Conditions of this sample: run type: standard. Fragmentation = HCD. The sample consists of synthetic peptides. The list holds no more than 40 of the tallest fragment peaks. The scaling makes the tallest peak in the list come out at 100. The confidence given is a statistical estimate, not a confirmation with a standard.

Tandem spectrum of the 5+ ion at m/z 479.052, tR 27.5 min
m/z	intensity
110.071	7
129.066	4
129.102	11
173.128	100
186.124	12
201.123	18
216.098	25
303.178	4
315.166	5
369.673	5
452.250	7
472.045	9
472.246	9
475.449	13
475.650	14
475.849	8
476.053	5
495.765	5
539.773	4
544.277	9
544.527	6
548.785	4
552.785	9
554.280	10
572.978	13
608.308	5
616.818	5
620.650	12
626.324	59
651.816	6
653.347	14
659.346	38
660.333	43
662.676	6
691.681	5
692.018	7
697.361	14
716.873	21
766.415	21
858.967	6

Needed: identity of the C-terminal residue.
It is arginine (R).

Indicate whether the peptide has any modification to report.
Yes (carbamidomethylation on C6).

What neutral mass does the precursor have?
2390.224 Da. Working: subtract the proton mass 1.00728 from the m/z, then multiply by 5.

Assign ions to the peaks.
110.071: Imm-H
173.128: a2+
186.124: internal GK
201.123: b2+
216.098: internal TN
303.178: y2+
315.166: internal TNV
452.250: y7++
475.449: precursor-H2O^5
475.650: precursor-NH3^5
475.849: precursor-NH3^5 M+1
476.053: precursor-NH3^5 M+2
495.765: y8++
544.277: y9-NH3++
552.785: y9++
554.280: y4+
572.978: y15+++
608.308: y10-NH3++
616.818: y10++
626.324: y16+++
651.816: y11-NH3++
653.347: y5+
659.346: y17+++
660.333: y11++
697.361: y18+++
716.873: y12++
766.415: y13++
858.967: y15++

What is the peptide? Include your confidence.
SLTNVC(cam)GKVLSQNSHLVNHQR
Probability: 0.99
Other contenders: none

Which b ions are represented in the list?
b2.

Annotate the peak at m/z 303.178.
Peak m/z 303.178 -> y2+: the last 2 residues (QR), charge 1+.

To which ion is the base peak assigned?
m/z 173.128 is identified as a2+, representing the first 2 residues (SL), charge 1+, minus CO.